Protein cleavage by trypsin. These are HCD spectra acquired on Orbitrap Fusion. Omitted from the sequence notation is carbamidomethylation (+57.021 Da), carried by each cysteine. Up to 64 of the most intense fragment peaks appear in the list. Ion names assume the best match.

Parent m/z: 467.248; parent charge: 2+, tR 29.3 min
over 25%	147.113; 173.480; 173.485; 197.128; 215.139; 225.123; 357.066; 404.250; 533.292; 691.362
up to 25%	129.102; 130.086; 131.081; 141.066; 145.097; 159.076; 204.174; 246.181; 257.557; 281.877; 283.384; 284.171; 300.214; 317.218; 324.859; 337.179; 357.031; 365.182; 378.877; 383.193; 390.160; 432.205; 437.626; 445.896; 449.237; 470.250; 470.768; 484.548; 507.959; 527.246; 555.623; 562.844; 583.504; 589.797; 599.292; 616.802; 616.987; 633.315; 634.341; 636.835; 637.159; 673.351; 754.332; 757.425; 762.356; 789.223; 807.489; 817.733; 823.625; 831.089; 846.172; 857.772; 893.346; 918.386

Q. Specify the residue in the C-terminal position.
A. K = lysine.

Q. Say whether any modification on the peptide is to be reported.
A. No, there is none to report.

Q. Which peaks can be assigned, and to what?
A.
y7	691.362
a2	215.139
y5	533.292
y4	404.250
b2-18	225.123
y1	147.113
y7-18^2	337.179
y1-17	130.086
y2	246.181
y7-18	673.351
y1-18	129.102
y6	634.341
y3	317.218
b4-18	383.193

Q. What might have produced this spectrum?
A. ELGTESAVK - firm